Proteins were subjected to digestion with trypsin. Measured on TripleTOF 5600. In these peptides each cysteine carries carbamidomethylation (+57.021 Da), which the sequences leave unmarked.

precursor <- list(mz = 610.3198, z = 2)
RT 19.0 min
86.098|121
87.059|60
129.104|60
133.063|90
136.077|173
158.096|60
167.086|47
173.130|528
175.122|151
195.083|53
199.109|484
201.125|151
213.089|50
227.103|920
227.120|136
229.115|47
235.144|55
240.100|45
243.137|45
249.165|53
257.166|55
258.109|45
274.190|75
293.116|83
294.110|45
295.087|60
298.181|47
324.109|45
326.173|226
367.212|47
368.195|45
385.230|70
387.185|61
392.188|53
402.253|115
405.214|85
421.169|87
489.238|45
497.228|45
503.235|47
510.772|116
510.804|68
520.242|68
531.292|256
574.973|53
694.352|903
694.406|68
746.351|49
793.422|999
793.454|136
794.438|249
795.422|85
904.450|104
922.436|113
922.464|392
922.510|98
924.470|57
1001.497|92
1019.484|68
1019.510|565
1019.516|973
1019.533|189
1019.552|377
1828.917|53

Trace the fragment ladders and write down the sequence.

From precursor m/z 610.3198 and charge 2+, the neutral mass comes to 1218.625 Da.

y ladder, starting at 19.018 for water plus a proton, read from the C-terminus:
y1 175.122: +156.104 = R
y2 274.190: +99.068 = V
y3 402.253: +128.063 = Q
y4 531.292: +129.039 = E
y5 694.352: +163.060 = Y
y6 793.422: +99.070 = V
y7 922.464: +129.042 = E
y8 1019.516: +97.052 = P
What is left from the last y ion to MH+: 200.12 = possibly L/I + S, or T + V (order not shown)

b ladder as read from the N-terminus, with a proton (1.007) as the base:
b2 201.125: +200.118 = possibly L/I + S, or T + V (order not shown)
b3 298.181: +97.056 = P

So far the sequence reads (200.118 Da)PEVYEQVR, with masses in place of the unread parts.

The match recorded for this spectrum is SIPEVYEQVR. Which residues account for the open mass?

Gap 200.118 -> SI (200.116)
The peptide's calculated mass is 1218.624 Da.

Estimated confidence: confident, 99%
Peak identities:
| m/z | ion |
|---|---|
| 86.098 | imm(L/I) |
| 136.077 | imm(Y) |
| 158.096 | y1-NH3 |
| 173.130 | a2 |
| 175.122 | y1 |
| 199.109 | internal-PE-CO |
| 201.125 | b2 |
| 227.103 | internal-PE |
| 240.100 | internal-EQ-H2O |
| 257.166 | y2-NH3 |
| 258.109 | internal-EQ |
| 274.190 | y2 |
| 293.116 | internal-YE |
| 298.181 | b3 |
| 326.173 | internal-PEV |
| 385.230 | y3-NH3 |
| 392.188 | internal-EVY |
| 402.253 | y3 |
| 489.238 | internal-PEVY |
| 520.242 | internal-VYEQ |
| 531.292 | y4 |
| 694.352 | y5 |
| 793.422 | y6 |
| 904.450 | y7-H2O |
| 922.464 | y7 |
| 1001.497 | y8-H2O |
| 1019.516 | y8 |